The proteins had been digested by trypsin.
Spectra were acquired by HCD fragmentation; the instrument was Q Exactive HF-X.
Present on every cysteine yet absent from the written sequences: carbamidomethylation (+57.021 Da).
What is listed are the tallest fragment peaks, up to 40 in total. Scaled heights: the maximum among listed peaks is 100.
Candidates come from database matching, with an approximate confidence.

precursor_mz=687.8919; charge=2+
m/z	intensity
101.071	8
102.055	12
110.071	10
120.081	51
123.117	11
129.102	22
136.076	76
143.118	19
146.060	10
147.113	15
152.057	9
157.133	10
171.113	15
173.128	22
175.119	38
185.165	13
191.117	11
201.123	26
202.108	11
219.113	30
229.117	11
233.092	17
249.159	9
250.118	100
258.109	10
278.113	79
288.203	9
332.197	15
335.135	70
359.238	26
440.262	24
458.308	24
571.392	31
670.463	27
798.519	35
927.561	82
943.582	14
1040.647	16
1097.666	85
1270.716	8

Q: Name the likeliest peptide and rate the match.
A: NYGIEQVLVALR (0.99)

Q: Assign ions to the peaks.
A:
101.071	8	imm. Q
102.055	12	imm. E
110.071	10	unassigned
120.081	51	unassigned
123.117	11	unassigned
129.102	22	unassigned
136.076	76	imm. Y
143.118	19	int GI-CO
146.060	10	unassigned
147.113	15	unassigned
152.057	9	unassigned
157.133	10	unassigned
171.113	15	int GI
173.128	22	unassigned
175.119	38	y1
185.165	13	unassigned
191.117	11	unassigned
201.123	26	unassigned
202.108	11	unassigned
219.113	30	unassigned
229.117	11	unassigned
233.092	17	unassigned
249.159	9	unassigned
250.118	100	a2
258.109	10	int EQ
278.113	79	b2
288.203	9	y2
332.197	15	unassigned
335.135	70	b3
359.238	26	y3
440.262	24	unassigned
458.308	24	y4
571.392	31	y5
670.463	27	y6
798.519	35	y7
927.561	82	y8
943.582	14	unassigned
1040.647	16	y9
1097.666	85	y10
1270.716	8	unassigned